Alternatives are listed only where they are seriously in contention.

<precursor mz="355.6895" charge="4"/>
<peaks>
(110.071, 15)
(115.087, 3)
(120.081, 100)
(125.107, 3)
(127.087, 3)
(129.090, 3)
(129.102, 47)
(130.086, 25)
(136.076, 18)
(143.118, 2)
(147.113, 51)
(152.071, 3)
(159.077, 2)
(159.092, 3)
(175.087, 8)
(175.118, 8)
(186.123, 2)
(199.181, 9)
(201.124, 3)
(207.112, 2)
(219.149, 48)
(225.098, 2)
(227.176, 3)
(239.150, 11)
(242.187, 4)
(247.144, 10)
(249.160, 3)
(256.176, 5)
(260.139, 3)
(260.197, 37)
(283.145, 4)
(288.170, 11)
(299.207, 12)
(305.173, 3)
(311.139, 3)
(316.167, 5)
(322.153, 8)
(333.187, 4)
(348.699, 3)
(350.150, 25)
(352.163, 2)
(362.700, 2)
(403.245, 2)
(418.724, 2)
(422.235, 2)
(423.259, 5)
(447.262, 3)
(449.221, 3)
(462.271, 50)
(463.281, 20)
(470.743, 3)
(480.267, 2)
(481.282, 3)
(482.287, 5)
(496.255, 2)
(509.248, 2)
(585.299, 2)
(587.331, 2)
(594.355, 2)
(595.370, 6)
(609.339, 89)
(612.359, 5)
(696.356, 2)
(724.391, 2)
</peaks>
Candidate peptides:
- VRFPSHFSSDLK | 99%
Mods: none | Chemical formula: C65H98N18O18 | Share of listed intensity explained: 44% | Precursor neutral mass: 1418.729 Da | Residues the ladder does not order: V1-R2, P4-S5, F7-D10
Explained peaks:
120.081,b2-NH3++
147.113,y1
129.102,y1-H2O
260.197,y2
130.086,y1-NH3
110.071,immonium H
239.150,b2-NH3
322.153,internal PSH
256.176,b2
482.287,b4-H2O
242.187,y2-H2O
470.743,b8-H2O++
587.331,b5
362.700,b6++
403.245,b3
509.248,y9++
724.391,b6
696.356,y6

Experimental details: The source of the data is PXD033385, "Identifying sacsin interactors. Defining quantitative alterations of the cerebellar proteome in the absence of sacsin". Organisms in this study: Homo sapiens and Mus musculus. Sample conditions: strain: C57BL/6; material: cerebellum; genotype: Sacs knockout; extract: whole tissue lysate (8 M urea); method: Orbitrap Exploris 480. The enzyme used for digestion was trypsin. Fragmentation was done with HCD.